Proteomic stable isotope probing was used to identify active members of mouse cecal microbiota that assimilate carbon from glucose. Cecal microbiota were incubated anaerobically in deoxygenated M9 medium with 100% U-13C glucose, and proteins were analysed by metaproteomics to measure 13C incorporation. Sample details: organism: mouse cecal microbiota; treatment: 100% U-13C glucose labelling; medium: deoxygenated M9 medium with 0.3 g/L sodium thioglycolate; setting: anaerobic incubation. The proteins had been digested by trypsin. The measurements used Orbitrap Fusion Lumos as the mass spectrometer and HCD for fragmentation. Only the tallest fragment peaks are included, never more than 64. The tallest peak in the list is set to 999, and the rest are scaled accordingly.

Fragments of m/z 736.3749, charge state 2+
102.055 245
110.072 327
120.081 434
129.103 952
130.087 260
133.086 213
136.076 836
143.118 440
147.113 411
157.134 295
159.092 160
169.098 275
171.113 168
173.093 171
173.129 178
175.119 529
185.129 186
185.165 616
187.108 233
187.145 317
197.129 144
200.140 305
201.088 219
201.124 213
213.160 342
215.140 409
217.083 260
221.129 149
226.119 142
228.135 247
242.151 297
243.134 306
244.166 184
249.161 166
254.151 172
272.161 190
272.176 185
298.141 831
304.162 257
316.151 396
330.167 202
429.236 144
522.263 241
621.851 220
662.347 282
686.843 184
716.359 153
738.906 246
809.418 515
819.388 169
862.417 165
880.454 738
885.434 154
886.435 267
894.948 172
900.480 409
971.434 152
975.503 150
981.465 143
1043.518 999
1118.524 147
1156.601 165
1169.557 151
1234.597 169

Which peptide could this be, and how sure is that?
VSEIYAFTKEER, probability 99%

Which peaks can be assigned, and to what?
102.06: imm(E), 120.08: imm(F), 136.08: imm(Y), 169.10: b(2)-H2O, 175.12: y(1), 187.11: b(2), 298.14: b(3)-H2O, 304.16: y(2), 316.15: b(3), 330.17: int SEI, 429.24: b(4), 522.26: y(8)^2+, 662.35: y(5), 686.84: y(11)^2+, 809.42: y(6), 880.45: y(7), 1043.52: y(8), 1156.60: y(9)